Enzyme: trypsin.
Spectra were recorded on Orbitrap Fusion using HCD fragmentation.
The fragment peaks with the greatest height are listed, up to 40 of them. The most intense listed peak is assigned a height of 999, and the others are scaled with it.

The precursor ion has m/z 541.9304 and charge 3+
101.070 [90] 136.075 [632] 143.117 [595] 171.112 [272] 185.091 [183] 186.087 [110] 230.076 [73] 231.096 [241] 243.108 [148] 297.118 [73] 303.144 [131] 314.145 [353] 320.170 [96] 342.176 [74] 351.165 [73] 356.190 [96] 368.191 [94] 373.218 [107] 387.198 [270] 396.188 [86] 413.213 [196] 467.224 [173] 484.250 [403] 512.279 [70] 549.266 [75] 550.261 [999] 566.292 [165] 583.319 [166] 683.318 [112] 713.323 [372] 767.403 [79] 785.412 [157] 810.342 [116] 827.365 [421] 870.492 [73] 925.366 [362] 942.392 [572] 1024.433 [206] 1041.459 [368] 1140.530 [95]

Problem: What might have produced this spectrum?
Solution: AVANQVVDNYYRPD - 0.99

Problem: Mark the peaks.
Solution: 231.10 [y2+], 387.20 [y3+], 550.26 [y4+], 713.32 [y5+], 827.37 [y6+], 942.39 [y7+], 1041.46 [y8+], 1140.53 [y9+], 171.11 [b2+], 356.19 [b4+], 484.25 [b5+], 583.32 [b6+], 810.34 [y6-NH3+], 925.37 [y7-NH3+], 1024.43 [y8-NH3+], 467.22 [b5-NH3+], 566.29 [b6-NH3+], 143.12 [a2+], 186.09 [AN internal], 230.08 [DN internal], 243.11 [NQ internal], 314.15 [ANQ internal], 320.17 [YR internal], 342.18 [NQV internal], 413.21 [VANQ internal], 101.07 [immonium Q], 136.08 [immonium Y]

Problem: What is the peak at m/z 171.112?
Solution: The ion observed at m/z 171.112 is b2+. It represents the first 2 residues (AV), charge 1+.

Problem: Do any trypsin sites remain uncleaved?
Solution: None were missed.

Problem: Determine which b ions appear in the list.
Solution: b2, b4, b5 and b6.